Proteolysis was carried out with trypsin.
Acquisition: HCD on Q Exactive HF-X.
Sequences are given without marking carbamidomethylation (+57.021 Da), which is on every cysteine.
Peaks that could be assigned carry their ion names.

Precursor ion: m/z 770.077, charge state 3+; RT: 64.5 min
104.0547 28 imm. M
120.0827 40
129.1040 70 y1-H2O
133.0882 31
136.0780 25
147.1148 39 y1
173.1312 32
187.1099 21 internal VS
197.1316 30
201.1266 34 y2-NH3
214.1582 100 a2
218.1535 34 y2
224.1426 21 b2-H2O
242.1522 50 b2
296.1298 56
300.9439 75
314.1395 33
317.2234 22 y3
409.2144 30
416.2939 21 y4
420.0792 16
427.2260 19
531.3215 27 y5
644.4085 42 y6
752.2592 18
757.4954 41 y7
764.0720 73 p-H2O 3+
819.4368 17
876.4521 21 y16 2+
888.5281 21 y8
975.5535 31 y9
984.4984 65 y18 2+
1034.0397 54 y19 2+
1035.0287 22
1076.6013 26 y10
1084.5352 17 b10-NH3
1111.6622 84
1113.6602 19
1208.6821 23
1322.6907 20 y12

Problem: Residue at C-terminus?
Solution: Lysine, K.

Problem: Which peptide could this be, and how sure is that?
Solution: QIVSEDVSKDMTSMLLDVVAK (confidence 0.99)